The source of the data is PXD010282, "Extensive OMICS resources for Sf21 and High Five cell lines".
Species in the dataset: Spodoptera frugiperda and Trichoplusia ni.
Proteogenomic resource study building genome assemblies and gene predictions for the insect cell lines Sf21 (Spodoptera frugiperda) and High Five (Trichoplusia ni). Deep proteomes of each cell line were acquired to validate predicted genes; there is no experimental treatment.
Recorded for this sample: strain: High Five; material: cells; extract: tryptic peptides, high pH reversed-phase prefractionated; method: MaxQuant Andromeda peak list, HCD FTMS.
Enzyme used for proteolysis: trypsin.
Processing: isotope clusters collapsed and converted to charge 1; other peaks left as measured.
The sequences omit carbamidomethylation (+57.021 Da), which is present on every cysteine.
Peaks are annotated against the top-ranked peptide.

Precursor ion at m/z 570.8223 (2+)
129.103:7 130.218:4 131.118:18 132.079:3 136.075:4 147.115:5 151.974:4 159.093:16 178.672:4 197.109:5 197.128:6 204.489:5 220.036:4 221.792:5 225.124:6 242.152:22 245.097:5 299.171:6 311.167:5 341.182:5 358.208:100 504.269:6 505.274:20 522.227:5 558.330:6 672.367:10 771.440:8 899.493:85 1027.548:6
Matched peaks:
mz,ion
147.115,y1 +K
358.208,y3 +PN
558.330,y5 +SI
672.367,y6 +N
771.440,y7 +V
899.493,y9 +GA
1027.548,y10 +Q
242.152,b2 +IQ
299.171,b3 +G
129.103,y1-H2O
341.182,y3-NH3
505.274,y10-H2O^2
225.124,b2-NH3
Rank 1: IQGAVNSIPNK - 99%
Modified residues: none
Calculated monoisotopic mass: 1139.6299 Da
Explained intensity: 74%
Backbone bonds with an ion: 8 of 10
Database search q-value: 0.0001
Species: Trichoplusia ni
Stretches of unproven order: S7-I8, P9-N10